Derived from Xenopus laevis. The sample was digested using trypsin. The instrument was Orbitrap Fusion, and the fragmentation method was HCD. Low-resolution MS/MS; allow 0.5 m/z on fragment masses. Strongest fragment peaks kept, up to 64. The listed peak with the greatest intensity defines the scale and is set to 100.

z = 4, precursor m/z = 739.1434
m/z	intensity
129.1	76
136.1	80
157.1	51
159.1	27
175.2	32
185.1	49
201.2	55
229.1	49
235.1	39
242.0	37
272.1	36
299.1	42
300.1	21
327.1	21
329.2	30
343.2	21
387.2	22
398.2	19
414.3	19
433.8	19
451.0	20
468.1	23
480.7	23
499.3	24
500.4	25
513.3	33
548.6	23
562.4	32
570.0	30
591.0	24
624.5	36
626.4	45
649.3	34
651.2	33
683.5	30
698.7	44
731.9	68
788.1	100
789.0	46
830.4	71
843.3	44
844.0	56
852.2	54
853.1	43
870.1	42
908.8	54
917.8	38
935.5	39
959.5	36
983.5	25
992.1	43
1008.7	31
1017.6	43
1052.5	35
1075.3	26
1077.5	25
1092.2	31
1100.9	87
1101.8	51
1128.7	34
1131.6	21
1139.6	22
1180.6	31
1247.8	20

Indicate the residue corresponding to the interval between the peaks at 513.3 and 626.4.
A gap of 113.1 fits leucine or isoleucine (L/I), residue mass 113.1.

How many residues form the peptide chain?
Number of residues: 27.

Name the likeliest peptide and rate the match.
#1 AINVDLQPDATLQVDISDALSERDKVK [0.99]

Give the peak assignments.
129.1 y1-H2O+, 157.1 a2+, 185.1 b2+, 299.1 b3+, 398.2 b4+, 513.3 b5+, 624.5 y11++, 626.4 b6+, 788.1 y14++, 852.2 y15++, 908.8 y16++, 959.5 y17++, 1052.5 y19++, 1100.9 y20++, 1247.8 y11+

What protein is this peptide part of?
Sorting nexin (snx6.S, A0A1L8EZK5), residues 22 to 48; it is shared, with other genes numbering 2.

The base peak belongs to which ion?
Peak m/z 788.1 -> y14++: the last 14 residues (VDISDALSERDKVK), charge 2+.

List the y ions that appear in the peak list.
y11, y14, y15, y16, y17, y19 and y20.